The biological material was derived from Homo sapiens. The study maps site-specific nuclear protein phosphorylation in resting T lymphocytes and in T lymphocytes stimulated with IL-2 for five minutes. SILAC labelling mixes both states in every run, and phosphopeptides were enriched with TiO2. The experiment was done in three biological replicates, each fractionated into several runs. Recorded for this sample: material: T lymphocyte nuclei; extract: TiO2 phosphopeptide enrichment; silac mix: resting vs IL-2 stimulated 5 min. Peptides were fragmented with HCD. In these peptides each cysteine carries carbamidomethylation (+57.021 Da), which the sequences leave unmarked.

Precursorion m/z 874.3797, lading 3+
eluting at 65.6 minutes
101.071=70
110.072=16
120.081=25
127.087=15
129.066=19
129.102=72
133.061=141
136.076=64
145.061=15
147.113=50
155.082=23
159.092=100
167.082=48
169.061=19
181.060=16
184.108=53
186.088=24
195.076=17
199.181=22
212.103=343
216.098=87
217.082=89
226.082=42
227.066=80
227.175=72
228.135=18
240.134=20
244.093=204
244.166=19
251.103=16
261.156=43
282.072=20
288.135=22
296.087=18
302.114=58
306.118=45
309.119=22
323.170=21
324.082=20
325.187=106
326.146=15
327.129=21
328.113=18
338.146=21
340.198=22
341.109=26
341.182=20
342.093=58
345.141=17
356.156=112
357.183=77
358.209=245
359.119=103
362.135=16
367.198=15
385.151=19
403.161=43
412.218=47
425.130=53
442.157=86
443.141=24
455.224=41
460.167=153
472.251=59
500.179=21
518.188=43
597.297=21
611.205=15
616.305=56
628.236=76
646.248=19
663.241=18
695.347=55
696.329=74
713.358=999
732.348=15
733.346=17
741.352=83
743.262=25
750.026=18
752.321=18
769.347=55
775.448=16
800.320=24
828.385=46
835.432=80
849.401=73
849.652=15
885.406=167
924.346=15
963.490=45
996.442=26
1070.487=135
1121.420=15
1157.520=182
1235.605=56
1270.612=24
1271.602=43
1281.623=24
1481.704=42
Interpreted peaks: 147.113: y1 +K, 261.156: y2 +N, 358.209: y3 +P, 472.251: y4 +N, 616.305: y6 +GS, 713.358: y7 +P, 357.183: y7++, 828.385: y8 +D, 885.406: y9 +G, 1070.487: y11 +GQ, 1157.520: y12 +S, 1270.612: y13 +L, 1481.704: y15 +PN, 741.352: y15++, 244.093: b2 +DQ, 359.119: b3 +D, 460.167: b4 +T, 646.248: b5 +W, 924.346: b7 +DY, 129.102: y1-H2O, 340.198: y3-H2O, 341.182: y3-NH3, 455.224: y4-NH3, 695.347: y7-H2O, 696.329: y7-NH3, 996.442: y10-NH3, 732.348: y15-H2O++, 226.082: b2-H2O, 227.066: b2-NH3, 341.109: b3-H2O, 342.093: b3-NH3, 442.157: b4-H2O, 443.141: b4-NH3, 628.236: b5-H2O, 743.262: b6-H2O, 1121.420: b9-H2O, 216.098: a2, 127.087: int PG-CO, 145.061: int SG, 155.082: int PG, 184.108: int NP-CO, 186.088: int GQ, 212.103: int NP, 217.082: int DT, 228.135: int NL, 288.135: int TW, 302.114: int WD, 325.187: int PNL, 326.146: int NPN, 327.129: int GDPG, 345.141: int QDT, 356.156: int PGSN, 385.151: int DTW-H2O, 403.161: int DTW, 412.218: int PNLS, 518.188: int DTWD, 597.297: int PNLSGQ, 101.071: immonium Q, 136.076: immonium Y, 159.092: immonium W
Best candidate: DQDTWDYTNPNLSGQGDPGSNPNK via the M+1 peak
Confidence: 90%
Chemical formula: C109H158N32O44; From protein: Heterogeneous nuclear ribonucleoprotein L (HNRNPL, P14866); Protein positions: 279-302; Order taken from the database: D1-Q2, D6-Y7, T8-N9, P10-N11, G14-Q15, G19-S20